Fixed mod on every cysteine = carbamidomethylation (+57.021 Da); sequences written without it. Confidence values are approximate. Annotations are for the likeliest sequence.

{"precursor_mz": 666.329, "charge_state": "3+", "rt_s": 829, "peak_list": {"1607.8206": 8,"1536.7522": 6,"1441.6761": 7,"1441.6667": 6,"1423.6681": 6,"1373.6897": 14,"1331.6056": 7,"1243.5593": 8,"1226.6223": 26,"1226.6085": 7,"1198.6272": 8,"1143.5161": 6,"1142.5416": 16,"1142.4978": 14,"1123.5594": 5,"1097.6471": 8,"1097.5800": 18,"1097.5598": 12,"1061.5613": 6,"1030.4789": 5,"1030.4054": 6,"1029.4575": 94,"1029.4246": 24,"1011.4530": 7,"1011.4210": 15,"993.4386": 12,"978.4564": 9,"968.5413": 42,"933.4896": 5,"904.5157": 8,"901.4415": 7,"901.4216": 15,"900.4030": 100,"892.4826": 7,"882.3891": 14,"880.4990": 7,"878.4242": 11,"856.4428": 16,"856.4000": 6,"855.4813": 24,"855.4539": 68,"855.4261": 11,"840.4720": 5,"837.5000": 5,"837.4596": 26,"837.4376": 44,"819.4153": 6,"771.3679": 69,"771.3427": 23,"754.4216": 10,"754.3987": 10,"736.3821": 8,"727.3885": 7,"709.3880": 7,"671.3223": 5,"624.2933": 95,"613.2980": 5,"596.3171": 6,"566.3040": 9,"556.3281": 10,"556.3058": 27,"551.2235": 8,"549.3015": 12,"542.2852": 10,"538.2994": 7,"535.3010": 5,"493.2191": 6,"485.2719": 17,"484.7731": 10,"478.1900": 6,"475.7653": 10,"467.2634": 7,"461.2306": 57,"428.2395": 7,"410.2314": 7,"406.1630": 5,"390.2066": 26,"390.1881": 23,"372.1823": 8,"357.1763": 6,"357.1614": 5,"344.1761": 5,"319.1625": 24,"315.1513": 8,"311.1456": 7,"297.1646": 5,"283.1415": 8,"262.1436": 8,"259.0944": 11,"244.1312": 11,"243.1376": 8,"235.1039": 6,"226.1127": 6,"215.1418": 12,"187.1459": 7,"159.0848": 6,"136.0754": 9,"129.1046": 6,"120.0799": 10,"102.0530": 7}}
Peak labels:
262.1436,y2 +DK
319.1625,y3 +G
461.2306,y5 +AA
624.2933,y6 +Y
771.3679,y7 +F
900.4030,y8 +E
1029.4575,y9 +E
1142.5416,y10 +L
1243.5593,y11 +T
1441.6761,y13 +PT
878.4242,y16^2 +DKA
357.1763,b4
485.2719,b5 +K
243.1376,b5^2
556.3058,b6 +A
754.3987,b8 +PT
855.4539,b9 +T
428.2395,b9^2
968.5413,b10 +L
484.7731,b10^2
1097.5800,b11 +E
549.3015,b11^2
1226.6223,b12 +E
1373.6897,b13 +F
1536.7522,b14 +Y
1607.8206,b15 +A
244.1312,y2-18
372.1823,y4-18
882.3891,y8-18
1011.4530,y9-18
613.2980,y11-18^2
1423.6681,y13-18
467.2634,b5-18
538.2994,b6-18
837.4376,b9-18
475.7653,b10-18^2
1198.6272,a12
406.1630,int. EEF
671.3223,int. PTTLEE
120.0799,immonium F
136.0754,immonium Y
Candidate: AGIDKAPTTLEEFYAAGDK
Conf.: 0.99
Mods: none; Calculated mass: 1995.9789 Da; Matched intensity: 62%; Cleavages seen: 14 of 18; Observed mass: 1995.965 Da; Order not fixed by the main ion series: A1-I3, P7-T8, D18-K19

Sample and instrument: Sample species: Pseudomonas syringae. Sample details: material: culture supernatant (secretome); medium: hrp-inducing minimal medium (HIM). Protein cleavage by trypsin. The data come from TripleTOF 5600.